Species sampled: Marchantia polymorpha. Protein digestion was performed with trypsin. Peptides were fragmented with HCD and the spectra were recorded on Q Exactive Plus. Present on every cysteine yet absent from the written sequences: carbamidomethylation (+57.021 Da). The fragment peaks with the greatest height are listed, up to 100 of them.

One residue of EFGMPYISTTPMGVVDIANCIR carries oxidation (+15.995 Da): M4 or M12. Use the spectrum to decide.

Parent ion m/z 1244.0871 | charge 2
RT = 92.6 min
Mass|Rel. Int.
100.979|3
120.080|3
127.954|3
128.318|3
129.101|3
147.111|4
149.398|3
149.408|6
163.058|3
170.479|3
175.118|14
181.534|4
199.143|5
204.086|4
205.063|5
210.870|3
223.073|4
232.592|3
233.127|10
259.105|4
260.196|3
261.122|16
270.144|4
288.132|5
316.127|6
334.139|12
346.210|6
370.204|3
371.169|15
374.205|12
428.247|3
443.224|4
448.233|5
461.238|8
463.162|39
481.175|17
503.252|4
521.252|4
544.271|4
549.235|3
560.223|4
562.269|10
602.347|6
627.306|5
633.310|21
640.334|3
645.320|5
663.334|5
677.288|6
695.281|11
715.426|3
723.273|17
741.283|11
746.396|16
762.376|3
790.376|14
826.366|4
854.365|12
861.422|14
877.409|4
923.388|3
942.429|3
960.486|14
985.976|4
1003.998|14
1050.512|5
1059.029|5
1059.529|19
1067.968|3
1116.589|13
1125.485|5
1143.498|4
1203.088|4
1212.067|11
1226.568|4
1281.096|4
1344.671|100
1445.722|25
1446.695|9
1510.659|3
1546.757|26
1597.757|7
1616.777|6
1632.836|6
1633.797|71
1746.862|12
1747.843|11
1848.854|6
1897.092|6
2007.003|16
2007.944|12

M4 accounts for y12 at 1344.671, y14 at 1546.757 and y15 at 1633.797, which M12 cannot do. The peptide is EFGM[Oxidation]PYISTTPMGVVDIANCIR, with the modification on M4.

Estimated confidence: 99%
Annotation:
ion	m/z
immonium F	120.080
y1	175.118
internal-VV	199.143
internal-GM[Oxidation]	205.063
internal-PY-CO	233.127
b2-H2O	259.105
internal-PY	261.122
b3-H2O	316.127
b3	334.139
internal-PYI	374.205
y3	448.233
internal-PYIS	461.238
b4-H2O	463.162
b4	481.175
b5-H2O	560.223
y4	562.269
y5	633.310
internal-PYISTT	663.334
b6-CH4SO	677.288
b6-H2O	723.273
b6	741.283
y6	746.396
b7-CH4SO	790.376
b7	854.365
y7	861.422
b8-CH4SO	877.409
b8-H2O	923.388
y8	960.486
y18²⁺	1003.998
y10	1116.589
b10-H2O	1125.485
b10	1143.498
y12	1344.671
y13	1445.722
y14	1546.757
y15-NH3	1616.777
y15	1633.797
y16	1746.862
y18	2007.003